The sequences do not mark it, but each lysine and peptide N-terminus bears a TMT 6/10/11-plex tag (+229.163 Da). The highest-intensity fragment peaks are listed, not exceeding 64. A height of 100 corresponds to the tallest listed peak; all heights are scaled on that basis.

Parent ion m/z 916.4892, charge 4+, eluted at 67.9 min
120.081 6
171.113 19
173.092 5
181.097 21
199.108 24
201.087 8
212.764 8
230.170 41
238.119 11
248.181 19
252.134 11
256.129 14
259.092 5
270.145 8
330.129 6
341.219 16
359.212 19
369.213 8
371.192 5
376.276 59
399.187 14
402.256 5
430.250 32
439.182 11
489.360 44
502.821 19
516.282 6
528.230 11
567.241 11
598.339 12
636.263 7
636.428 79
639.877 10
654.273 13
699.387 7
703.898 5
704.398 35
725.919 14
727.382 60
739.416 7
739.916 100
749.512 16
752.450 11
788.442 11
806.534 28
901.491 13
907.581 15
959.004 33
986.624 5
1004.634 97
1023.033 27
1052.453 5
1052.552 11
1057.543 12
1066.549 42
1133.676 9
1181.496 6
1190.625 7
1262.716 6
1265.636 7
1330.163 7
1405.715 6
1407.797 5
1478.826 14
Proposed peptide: EAPAEPPKEAPPEDQSPTAEEPTGIFLK, probability 0.99
Modified residues: only the fixed ones | Explained intensity: 90% | Backbone bonds with an ion: 21 of 27 | Taxon: Equus caballus | Neutral mass: 3661.928 Da
Ion assignments:
120.081 6 immonium F
171.113 19 internal GI
173.092 5 internal TA
181.097 21 internal PT-H2O
199.108 24 internal PT
201.087 8 internal AE
212.764 8 ?
230.170 41 whole tag
238.119 11 internal PTG-H2O
248.181 19 ?
252.134 11 internal PTA-H2O
256.129 14 internal PTG
259.092 5 internal EE
270.145 8 internal PTA
330.129 6 internal AEE
341.219 16 ?
359.212 19 b1
369.213 8 internal PTGI
371.192 5 ?
376.276 59 y1
399.187 14 internal PTAE
402.256 5 a2
430.250 32 b2
439.182 11 internal PPED
489.360 44 y2
502.821 19 y7²⁺
516.282 6 internal PTGIF
528.230 11 internal PTAEE
567.241 11 internal PPEDQ
598.339 12 b4
636.263 7 ?
636.428 79 y3
639.877 10 b8²⁺
654.273 13 internal PPEDQS
699.387 7 a5
703.898 5 ?
704.398 35 b9²⁺
725.919 14 ?
727.382 60 b5
739.416 7 ?
739.916 100 b10²⁺
749.512 16 y4
752.450 11 internal PPKEA
788.442 11 b11²⁺
806.534 28 y5
901.491 13 b13²⁺
907.581 15 y6
959.004 33 b14²⁺
986.624 5 y7-H2O
1004.634 97 y7
1023.033 27 b15²⁺
1052.453 5 ?
1052.552 11 ?
1057.543 12 b16-H2O²⁺
1066.549 42 b16²⁺
1133.676 9 y8
1181.496 6 ?
1190.625 7 ?
1262.716 6 y9
1265.636 7 b20²⁺
1330.163 7 b21²⁺
1405.715 6 ?
1407.797 5 b9
1478.826 14 b10

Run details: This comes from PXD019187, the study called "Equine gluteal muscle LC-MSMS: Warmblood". This sample is of Equus caballus origin. Conditions of this sample: strain: Warmblood; material: gluteus medius muscle; mixed groups: myofibrillar myopathy and control horses in one TMT10 set; extract: RIPA buffer protein extract, tryptic peptides. The digest was prepared with trypsin. MS instrument: Q Exactive HF.